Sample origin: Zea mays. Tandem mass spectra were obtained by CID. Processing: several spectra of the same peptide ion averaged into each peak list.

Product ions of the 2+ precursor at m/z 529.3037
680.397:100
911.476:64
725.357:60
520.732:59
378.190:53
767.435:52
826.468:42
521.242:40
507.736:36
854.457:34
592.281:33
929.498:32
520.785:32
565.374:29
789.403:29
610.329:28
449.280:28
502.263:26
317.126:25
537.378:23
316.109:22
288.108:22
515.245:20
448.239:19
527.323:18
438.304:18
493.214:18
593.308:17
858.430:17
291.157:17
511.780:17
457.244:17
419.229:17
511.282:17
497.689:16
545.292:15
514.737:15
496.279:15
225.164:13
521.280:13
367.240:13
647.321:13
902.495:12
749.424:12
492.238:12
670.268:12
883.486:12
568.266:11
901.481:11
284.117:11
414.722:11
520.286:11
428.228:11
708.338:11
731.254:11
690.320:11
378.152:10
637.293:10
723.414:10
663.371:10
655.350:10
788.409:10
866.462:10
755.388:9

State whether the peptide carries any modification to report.
No modification to report.

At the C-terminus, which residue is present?
K, lysine.

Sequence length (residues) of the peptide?
Residues: 10.

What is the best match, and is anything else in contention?
RLPVVDSSGK
Estimated probability: 99%

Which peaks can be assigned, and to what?
y3: 291.157
y4: 378.190
y5: 493.214
y6: 592.281
y8: 788.409
y9: 901.481
b3: 367.240
b5: 565.374
b6: 680.397
b7: 767.435
b8: 854.457
b9: 911.476
y9-H2O: 883.486
b4-NH3: 449.280
b6-NH3: 663.371
b7-H2O: 749.424
a5: 537.378
a8: 826.468
p-H2O 2+: 520.286
p-NH3 2+: 520.785
p-NH3 2+ isotope: 521.280
y9 isotope: 902.495

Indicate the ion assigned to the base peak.
The peak at m/z 680.397 comes from b6, that is, the first 6 residues (RLPVVD), charge 1+.

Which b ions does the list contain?
b3, b5, b6, b7, b8 and b9.